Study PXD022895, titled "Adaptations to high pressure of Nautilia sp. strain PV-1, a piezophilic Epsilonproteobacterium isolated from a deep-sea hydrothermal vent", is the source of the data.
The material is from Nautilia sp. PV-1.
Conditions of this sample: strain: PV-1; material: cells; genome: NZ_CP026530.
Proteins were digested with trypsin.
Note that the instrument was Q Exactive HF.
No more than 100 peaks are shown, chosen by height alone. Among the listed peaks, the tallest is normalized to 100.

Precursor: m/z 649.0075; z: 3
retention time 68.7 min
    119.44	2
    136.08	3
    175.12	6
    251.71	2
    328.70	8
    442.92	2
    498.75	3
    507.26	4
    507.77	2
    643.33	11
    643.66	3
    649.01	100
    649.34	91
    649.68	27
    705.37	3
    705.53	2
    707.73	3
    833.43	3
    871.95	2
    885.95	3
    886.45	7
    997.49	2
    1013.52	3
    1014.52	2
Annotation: [(175.12, "y1 +R"), (328.70, "y5²⁺"), (1013.52, "y8 +PME"), (507.26, "y8²⁺"), (705.37, "b7"), (833.43, "b8 +Q"), (885.95, "b16²⁺"), (498.75, "y8-NH3²⁺"), (643.33, "precursor-NH3³⁺"), (649.01, "precursor³⁺"), (136.08, "imm. Y"), (507.77, "y8²⁺ M+1"), (643.66, "precursor-NH3³⁺ M+1"), (649.34, "precursor³⁺ M+1"), (649.68, "precursor³⁺ M+2"), (886.45, "b16²⁺ M+1"), (1014.52, "y8 M+1")]
Interpretation: RVGGATYQVPMEVRPER - probable
Modifications: none
Formula: C83H137N27O25S
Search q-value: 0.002
Source protein: Small ribosomal subunit protein uS7 (rpsG, B9L7J9)
Position in protein: 78-94